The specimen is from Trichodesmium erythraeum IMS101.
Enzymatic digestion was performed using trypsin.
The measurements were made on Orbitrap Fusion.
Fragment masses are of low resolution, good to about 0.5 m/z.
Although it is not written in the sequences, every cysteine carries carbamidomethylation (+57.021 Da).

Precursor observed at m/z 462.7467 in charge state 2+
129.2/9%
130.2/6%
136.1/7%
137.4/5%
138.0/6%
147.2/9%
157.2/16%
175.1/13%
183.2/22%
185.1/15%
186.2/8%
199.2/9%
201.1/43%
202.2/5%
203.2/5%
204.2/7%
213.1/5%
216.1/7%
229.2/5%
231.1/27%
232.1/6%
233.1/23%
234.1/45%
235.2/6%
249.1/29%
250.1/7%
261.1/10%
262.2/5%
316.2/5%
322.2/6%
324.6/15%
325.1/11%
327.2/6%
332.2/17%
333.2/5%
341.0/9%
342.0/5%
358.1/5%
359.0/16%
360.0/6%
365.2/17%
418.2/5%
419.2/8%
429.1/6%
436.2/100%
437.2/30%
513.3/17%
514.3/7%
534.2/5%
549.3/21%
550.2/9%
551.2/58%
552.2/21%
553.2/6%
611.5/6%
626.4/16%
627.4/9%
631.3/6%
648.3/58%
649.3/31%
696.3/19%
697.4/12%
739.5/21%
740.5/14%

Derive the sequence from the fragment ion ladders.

Precursor: m/z 462.7467; charge: 2+; neutral mass: 923.479 Da.

The y series is read from the C-terminus and starts from water plus a proton (19.018):
y1 147.2: +128.2 = K/Q
y2 234.1: +86.9 = S
y3 365.2: +131.1 = M
y4 436.2: +71.0 = A
y5 549.3: +113.1 = L/I
y6 696.3: +147.0 = F
Last y ion to whole peptide (MH+): 228.2 = tentatively D + L/I, or E + V, or M + P, or N + N, order unknown

Putting the steps together: <228.2>FLAMS(K/Q). This is not a full sequence. I and L are not distinguished.

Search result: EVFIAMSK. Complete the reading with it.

The gap of 228.2 is EV, calculated 228.111.
Calculated mass 923.479 Da; observed 923.479 Da.

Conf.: 99%
Assigned peaks: 147.2 = y(1), 234.1 = y(2), 365.2 = y(3), 436.2 = y(4), 549.3 = y(5), 696.3 = y(6), 229.2 = b(2), 129.2 = y(1)-H2O, 216.1 = y(2)-H2O, 418.2 = y(4)-H2O, 419.2 = y(4)-NH3, 358.1 = b(3)-H2O, 201.1 = a(2), 437.2 = y(4) M+1, 550.2 = y(5) M+1